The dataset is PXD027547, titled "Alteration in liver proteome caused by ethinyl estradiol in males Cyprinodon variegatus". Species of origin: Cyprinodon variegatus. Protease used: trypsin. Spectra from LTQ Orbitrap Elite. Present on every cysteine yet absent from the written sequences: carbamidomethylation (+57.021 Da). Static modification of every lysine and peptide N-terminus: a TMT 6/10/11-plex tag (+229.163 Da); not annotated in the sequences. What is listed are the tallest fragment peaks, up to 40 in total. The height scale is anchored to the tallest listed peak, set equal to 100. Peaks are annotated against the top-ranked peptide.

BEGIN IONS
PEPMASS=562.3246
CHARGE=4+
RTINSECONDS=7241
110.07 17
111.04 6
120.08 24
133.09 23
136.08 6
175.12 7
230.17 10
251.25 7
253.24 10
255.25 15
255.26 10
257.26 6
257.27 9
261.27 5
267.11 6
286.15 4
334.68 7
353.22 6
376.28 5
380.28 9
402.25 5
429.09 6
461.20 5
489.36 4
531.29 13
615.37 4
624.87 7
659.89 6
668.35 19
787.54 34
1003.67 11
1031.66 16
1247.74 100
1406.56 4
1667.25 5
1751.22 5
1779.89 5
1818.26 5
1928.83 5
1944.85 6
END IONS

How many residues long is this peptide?
Residue count: 15.

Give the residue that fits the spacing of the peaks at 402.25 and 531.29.
Observed 129.04, residue mass 129.04, matched to glutamate (E).

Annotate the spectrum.
m/z 110.07: immonium H
m/z 120.08: immonium F
m/z 175.12: y1
m/z 230.17: whole tag
m/z 267.11: internal HE
m/z 286.15: y2-NH3
m/z 334.68: y5++
m/z 402.25: y3
m/z 461.20: internal PFTD
m/z 531.29: y4
m/z 615.37: b7-H2O++
m/z 659.89: b8++
m/z 668.35: y5
m/z 787.54: b3
m/z 1003.67: a5
m/z 1031.66: b5
m/z 1247.74: b7

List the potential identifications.
- KSLPFTDAFIHEVQR, near certain, 99%